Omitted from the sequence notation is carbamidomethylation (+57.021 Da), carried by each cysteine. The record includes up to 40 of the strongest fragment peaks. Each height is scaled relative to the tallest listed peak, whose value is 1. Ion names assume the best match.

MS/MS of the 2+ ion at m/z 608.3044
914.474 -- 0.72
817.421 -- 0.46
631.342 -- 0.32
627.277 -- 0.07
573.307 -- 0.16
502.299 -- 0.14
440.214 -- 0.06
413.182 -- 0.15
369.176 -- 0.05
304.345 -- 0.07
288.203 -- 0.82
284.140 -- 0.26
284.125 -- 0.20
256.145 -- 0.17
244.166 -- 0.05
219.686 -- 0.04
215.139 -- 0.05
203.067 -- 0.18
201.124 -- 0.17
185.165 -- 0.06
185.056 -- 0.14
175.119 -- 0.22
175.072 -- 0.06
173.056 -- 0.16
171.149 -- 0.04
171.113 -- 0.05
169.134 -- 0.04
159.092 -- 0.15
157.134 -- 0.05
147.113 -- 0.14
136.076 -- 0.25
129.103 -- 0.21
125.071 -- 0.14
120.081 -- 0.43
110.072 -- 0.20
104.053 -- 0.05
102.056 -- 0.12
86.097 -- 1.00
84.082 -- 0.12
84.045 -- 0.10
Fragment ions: {"Imm-L/I": 86.097, "y2": 288.203, "y7": 914.474, "y6": 817.421, "y5": 631.342, "internal-PW": 284.140, "y1": 175.119, "b3-H2O": 284.125, "b2": 203.067, "internal-PW-CO": 256.145, "internal-PWE": 413.182, "Imm-W": 159.092, "b2-H2O": 185.056, "y4": 502.299, "Imm-E": 102.056, "Imm-E-H2O": 84.045, "internal-PWEVD": 627.277, "a2": 175.072}
Best match: DSVPWEVDLR [very high]
Theoretical neutral mass: 1214.5932 Da | Precursor error: +0.9 ppm | Measured neutral mass: 1214.594 Da

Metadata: Protein digestion was performed with trypsin. Acquisition instrument: Q Exactive.